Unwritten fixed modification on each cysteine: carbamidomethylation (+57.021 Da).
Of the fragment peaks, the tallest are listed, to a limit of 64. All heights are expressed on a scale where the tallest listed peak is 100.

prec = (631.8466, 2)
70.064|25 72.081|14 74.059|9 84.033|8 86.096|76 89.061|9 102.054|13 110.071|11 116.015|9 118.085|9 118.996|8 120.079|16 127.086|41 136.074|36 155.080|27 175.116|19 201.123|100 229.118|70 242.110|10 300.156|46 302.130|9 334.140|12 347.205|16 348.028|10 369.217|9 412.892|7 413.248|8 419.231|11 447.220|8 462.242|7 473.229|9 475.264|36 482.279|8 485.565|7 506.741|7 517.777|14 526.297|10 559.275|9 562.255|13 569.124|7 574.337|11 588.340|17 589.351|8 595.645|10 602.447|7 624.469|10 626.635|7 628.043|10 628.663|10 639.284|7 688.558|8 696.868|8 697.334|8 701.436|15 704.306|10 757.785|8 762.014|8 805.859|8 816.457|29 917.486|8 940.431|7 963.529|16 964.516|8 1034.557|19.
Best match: DIAFDILQTAR
Match confidence: 99%
PTMs: none
Explained intensity: 54%
Cleavages seen: 9 of 10
Protein match: Amino acid permease (cat2, I3R9Y6)
Residues: 567-577
Organism: Haloferax mediterranei
Residues whose order the peaks leave open: T9-A10
Peak annotations:
y1	175.116
y3	347.205
y4	475.264
y5	588.340
y6	701.436
y7	816.457
y8	963.529
y9	1034.557
y9²⁺	517.777
y10²⁺	574.337
b2	229.118
b3	300.156
b4	447.220
b5	562.255
a2	201.123
a4	419.231
int(AFD)	334.140
Imm-T	74.059
Imm-L/I	86.096
Imm-F	120.079

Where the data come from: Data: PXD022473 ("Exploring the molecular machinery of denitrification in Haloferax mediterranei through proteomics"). The sample was sourced from Haloferax mediterranei ATCC 33500. Recorded for this sample: strain: R-4 (ATCC 33500); material: membrane fraction (detergent micelles); genotype: wild type; treatment: anaerobic with 50 mM nitrate (denitrifying); time: 6 days anaerobic incubation; medium: 20% salt water with 0.5% yeast extract; extract: Triton X-100 solubilised membrane proteins; method: reversed-phase peptide LC, positive ESI QTOF, Auto MS/MS. Enzymatic digestion was performed using trypsin. The spectra were recorded with CID fragmentation.